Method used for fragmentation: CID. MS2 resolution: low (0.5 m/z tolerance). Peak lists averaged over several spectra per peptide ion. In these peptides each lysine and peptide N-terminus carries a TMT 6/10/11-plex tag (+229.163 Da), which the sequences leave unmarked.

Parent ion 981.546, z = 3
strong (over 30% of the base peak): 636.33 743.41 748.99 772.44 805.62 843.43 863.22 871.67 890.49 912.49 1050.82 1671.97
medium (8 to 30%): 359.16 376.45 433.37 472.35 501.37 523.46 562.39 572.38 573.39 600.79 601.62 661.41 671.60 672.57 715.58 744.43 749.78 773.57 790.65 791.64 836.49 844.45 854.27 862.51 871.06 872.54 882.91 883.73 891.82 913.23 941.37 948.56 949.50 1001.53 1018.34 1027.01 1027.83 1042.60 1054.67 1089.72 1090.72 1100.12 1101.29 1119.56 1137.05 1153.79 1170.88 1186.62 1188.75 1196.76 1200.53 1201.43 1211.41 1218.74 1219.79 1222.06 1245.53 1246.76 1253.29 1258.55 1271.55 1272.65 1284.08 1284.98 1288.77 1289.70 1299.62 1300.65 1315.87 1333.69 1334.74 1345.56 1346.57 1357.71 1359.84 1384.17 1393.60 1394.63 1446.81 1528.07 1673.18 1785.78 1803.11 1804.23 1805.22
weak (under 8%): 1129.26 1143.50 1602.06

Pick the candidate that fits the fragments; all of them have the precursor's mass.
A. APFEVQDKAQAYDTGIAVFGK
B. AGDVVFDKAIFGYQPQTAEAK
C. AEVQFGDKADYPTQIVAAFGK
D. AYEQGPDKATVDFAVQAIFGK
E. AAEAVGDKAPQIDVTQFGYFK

E

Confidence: firm, 99%
Explained peaks:
mz,ion
376.45,y1
501.37,b3
523.46,y2
572.38,b4
636.33,b9^2
743.41,y4
744.43,y4 iso1
748.99,b11^2
805.62,b12^2
836.49,y12^2
843.43,b7
844.45,b7 iso1
863.22,b13^2
871.67,y13^2
890.49,y5
912.49,b14^2
1001.53,y6-NH3
1027.01,b16^2
1050.82,y14^2
1119.56,y7
1129.26,b18^2
1186.62,y17^2
1200.53,b8 or y8-H2O
1218.74,y8
1219.79,y8 iso1
1271.55,b9
1272.65,b9 iso1
1284.08,b20^2
1333.69,y9
1334.74,y9 iso1
1446.81,y10
1671.97,y12